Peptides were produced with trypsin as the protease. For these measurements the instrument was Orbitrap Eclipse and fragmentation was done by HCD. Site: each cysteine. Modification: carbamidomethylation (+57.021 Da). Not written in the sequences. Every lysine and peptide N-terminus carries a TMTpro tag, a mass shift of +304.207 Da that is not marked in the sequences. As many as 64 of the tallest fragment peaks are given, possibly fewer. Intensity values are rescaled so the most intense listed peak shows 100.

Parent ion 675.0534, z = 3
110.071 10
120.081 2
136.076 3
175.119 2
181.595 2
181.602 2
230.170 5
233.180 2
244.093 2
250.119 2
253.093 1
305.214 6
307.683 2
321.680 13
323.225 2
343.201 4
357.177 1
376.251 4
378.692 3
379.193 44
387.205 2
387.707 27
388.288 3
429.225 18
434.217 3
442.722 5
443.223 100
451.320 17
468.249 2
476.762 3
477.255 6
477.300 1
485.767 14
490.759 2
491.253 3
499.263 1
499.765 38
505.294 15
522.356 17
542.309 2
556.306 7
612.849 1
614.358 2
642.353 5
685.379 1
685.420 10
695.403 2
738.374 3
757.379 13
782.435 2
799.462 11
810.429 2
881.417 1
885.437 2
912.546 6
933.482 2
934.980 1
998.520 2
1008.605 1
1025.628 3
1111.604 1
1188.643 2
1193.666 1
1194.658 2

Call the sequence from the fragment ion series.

In neutral form, the 3+ precursor at m/z 675.0534 has a mass of 2022.138 Da.

y series, C-terminal end first, starting from the mass of water plus a proton (19.018):
y1 451.320: +432.302 = K(+304.21)
y2 522.356: +71.036 = A
y3 685.420: +163.064 = Y
y4 799.462: +114.042 = N
y5 912.546: +113.084 = L/I
y6 1025.628: +113.082 = L/I
Going from the last y ion to the whole peptide (MH+): 997.52 = a gap of unknown composition

b series, reading in from the N-terminus, initial value a proton (1.007):
b1 376.251: +375.244 = A with the terminal +304.21
b2 505.294: +129.043 = E
b3 642.353: +137.059 = H
b4 757.379: +115.026 = D
b5 885.437: +128.058 = Q
b6 998.520: +113.083 = L/I
b7 1111.604: +113.084 = L/I

The peptide that matches is AEHDQLLLNYAK, with a calculated mass of 2022.140 Da. Caveat: nothing in these steps tells L from I.

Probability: 99%
Peaks accounted for:
y1 451.320
y2 522.356
y3 685.420
y4 799.462
y5 912.546
y6 1025.628
b1 376.251
b2 505.294
b3 642.353
b3^2 321.680
b4 757.379
b4^2 379.193
b5 885.437
b5^2 443.223
b6 998.520
b6^2 499.765
b7 1111.604
b7^2 556.306
b8^2 612.849
y4-NH3 782.435
y6-NH3 1008.605
b5-H2O^2 434.217
b6-H2O^2 490.759
b6-NH3^2 491.253
a2 477.300
a3 614.358
DQ internal 244.093
HD internal 253.093
DQL internal 357.177
Imm-H 110.071
Imm-Y 136.076
intact tag 305.214